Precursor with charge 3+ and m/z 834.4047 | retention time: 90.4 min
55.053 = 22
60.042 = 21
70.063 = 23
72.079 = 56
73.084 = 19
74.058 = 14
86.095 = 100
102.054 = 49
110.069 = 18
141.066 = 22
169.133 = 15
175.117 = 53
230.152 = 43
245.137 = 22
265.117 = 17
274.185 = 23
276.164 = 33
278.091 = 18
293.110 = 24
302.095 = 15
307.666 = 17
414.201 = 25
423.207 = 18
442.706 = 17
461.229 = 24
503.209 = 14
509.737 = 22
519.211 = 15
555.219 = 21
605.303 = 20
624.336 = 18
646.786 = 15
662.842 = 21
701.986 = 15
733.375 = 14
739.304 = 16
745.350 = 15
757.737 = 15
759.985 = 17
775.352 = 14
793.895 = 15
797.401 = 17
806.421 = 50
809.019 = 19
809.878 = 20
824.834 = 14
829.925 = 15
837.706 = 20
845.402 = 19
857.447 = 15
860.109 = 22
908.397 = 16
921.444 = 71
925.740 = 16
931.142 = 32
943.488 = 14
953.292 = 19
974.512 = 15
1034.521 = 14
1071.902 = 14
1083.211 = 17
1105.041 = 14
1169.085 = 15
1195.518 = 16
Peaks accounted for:
* 70.063 = immonium P
* 72.079 = immonium V
* 86.095 = immonium L/I
* 102.054 = a1
* 175.117 = y1
* 265.117 = a2
* 274.185 = y2
* 293.110 = b2
* 461.229 = y8++
* 503.209 = int. PEEF
* 519.211 = b4
* 733.375 = y14++
* 797.401 = y15++
* 806.421 = y7
* 857.447 = y8-CH4SO
* 908.397 = b7
* 921.444 = y8
* 1034.521 = y9
* 1105.041 = y20++
Best hit: EYPEEFIQTGVSSIDGM(ox)NTLVR (fairly high, 90%)
PTMs: oxidation on M17 | Molecular formula: C108H169N27O39S | Calculated monoisotopic mass: 2500.1792 Da | Precursor mass error: +5.2 ppm | Share of listed intensity explained: 42% | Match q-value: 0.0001 | Protein's organism: Haloferax mediterranei | Order taken from the database: E1-Y2, P3-E4, E5-I7, T9-S13, G16-L20

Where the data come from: The material is from Haloferax mediterranei ATCC 33500. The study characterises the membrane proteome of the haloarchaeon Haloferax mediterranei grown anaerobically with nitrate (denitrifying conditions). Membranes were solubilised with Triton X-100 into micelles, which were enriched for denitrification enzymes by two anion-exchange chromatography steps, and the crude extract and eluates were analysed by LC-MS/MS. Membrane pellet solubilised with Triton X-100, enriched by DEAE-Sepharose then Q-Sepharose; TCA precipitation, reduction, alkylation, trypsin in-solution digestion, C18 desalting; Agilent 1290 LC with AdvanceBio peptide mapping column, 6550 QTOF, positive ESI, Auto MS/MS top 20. The protease here was trypsin. Fragmentation used: CID.